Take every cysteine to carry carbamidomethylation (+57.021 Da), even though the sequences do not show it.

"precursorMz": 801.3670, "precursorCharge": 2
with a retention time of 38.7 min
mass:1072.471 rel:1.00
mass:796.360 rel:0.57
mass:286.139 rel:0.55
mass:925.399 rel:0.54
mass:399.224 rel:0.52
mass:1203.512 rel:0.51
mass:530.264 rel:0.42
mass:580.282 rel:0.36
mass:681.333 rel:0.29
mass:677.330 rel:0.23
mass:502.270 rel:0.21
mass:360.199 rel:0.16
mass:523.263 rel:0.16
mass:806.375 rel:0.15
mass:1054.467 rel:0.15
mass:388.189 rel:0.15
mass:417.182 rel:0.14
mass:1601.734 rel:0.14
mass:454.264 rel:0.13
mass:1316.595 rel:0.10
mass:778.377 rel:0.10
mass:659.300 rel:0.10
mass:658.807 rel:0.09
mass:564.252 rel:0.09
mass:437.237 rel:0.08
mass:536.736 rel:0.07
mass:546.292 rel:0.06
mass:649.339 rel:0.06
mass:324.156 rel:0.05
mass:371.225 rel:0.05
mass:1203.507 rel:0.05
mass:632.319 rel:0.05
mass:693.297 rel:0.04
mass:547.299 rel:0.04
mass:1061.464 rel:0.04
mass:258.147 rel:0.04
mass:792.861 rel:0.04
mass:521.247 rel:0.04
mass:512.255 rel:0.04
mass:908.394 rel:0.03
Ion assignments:
360.20 → y3
523.26 → y4
580.28 → y5
681.33 → y6
796.36 → y7
925.40 → y8
1072.47 → y9
536.74 → y9^2
1203.51 → y10
1316.60 → y11
658.81 → y11^2
286.14 → b3
399.22 → b4
530.26 → b5
677.33 → b6
806.38 → b7
1054.47 → y9-18
512.26 → b5-18
1061.46 → b10-18
258.15 → a3
502.27 → a5
649.34 → a6
778.38 → a7
792.86 → precursor-17^2
1601.73 → precursor
Shortlist:
- GDILMFEDTGYQGR | 99%
Mods: none; Molecular formula: C69H104N18O24S; Calculated mass: 1600.7192 Da; Precursor mass error: +0.2 ppm; Explained intensity: 86%; Organism: Caulobacter vibrioides; Observed mass: 1600.719 Da

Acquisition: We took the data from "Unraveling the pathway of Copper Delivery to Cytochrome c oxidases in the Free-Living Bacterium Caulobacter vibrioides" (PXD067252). The biological source of the sample is Caulobacter vibrioides NA1000. Sample details: strain: NA1000; material: whole cells. Enzymatic digestion was performed using trypsin. Measurements were performed with timsTOF Pro as the instrument.